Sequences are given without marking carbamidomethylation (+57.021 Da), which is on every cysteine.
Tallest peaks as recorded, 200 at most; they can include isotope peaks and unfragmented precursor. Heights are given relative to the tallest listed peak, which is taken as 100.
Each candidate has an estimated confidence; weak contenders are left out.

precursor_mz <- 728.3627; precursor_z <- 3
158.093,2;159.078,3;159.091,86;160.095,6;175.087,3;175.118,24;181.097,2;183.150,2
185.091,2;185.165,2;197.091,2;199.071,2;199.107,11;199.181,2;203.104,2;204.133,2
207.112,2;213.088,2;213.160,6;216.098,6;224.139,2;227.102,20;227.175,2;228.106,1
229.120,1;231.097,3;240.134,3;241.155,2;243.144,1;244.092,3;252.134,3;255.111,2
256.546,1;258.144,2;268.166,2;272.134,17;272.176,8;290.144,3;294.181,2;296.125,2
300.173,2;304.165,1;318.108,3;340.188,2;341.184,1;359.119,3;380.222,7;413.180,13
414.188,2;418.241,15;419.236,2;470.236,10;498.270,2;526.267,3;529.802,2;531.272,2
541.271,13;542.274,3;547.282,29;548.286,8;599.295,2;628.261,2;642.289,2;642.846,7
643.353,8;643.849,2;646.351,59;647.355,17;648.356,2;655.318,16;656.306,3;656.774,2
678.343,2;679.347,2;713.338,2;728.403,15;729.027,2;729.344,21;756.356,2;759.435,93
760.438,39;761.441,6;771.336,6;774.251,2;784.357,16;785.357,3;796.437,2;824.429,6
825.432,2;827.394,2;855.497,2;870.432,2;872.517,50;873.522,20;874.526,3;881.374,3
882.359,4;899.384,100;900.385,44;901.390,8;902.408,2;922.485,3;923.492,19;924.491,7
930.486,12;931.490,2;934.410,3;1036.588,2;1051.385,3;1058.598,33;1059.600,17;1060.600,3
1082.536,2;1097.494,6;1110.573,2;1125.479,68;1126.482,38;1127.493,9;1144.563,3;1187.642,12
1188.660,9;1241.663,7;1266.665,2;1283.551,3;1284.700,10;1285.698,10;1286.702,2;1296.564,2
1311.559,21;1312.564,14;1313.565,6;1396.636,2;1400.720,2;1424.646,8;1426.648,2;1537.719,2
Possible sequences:
1. RDPTANEDPEWILVEKDR | confident
Mods: none; Formula: C94H147N27O33; Monoisotopic mass: 2182.0655 Da; Intensity explained: 83%; Bonds covered: 15 of 17; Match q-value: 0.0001; Protein: Reticulocalbin-2 (Rcn2, Q8BP92); Location: 220-237; Observed mass: 2182.066 Da
Peaks accounted for: 175.118 y1, 290.144 y2, 418.241 y3, 547.282 y4, 646.351 y5, 759.435 y6, 380.222 y6²⁺, 872.517 y7, 1058.598 y8, 529.802 y8²⁺, 1187.642 y9, 1284.700 y10, 642.846 y10²⁺, 272.134 b2, 470.236 b4, 541.271 b5, 655.318 b6, 784.357 b7, 899.384 b8, 1125.479 b10, 1311.559 b11, 1424.646 b12, 1537.719 b13, 158.093 y1-NH3, 855.497 y7-NH3, 255.111 b2-NH3, 881.374 b8-H2O, 882.359 b8-NH3, 181.097 internal PT-H2O, 185.091 internal DP-CO, 185.165 internal LV-CO, 199.107 internal PT, 199.181 internal IL-CO, 213.088 internal DP, 213.160 internal LV, 216.098 internal NE-CO, 227.102 internal PE, 227.175 internal IL, 240.134 internal EK-H2O, 244.092 internal NE, 258.144 internal EK, 272.176 internal WI-CO, 300.173 internal WI, 359.119 internal NED, 413.180 internal PEW, 526.267 internal PEWI, 628.261 internal PTANED, 159.091 immonium W, 160.095 immonium W 13C, 228.106 internal PE 13C, 542.274 b5 13C, 548.286 y4 13C, 643.353 y10²⁺ 13C, 643.849 y10²⁺ 13C2, 647.355 y5 13C, 648.356 y5 13C2, 760.438 y6 13C, 761.441 y6 13C2, 785.357 b7 13C, 873.522 y7 13C, 874.526 y7 13C2, 900.385 b8 13C, 901.390 b8 13C2, 1059.600 y8 13C, 1060.600 y8 13C2, 1126.482 b10 13C, 1127.493 b10 13C2, 1285.698 y10 13C, 1286.702 y10 13C2, 1312.564 b11 13C, 1313.565 b11 13C2

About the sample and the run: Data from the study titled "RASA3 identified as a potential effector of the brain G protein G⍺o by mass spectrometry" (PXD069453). The sample was prepared from Mus musculus. The sample: material: whole brain lysate immunoprecipitate; treatment: control IgG IP; extract: gel plug in-gel tryptic digest. The digesting enzyme was trypsin. The peptide ions were fragmented by HCD; the mass spectrometer was Q Exactive Plus.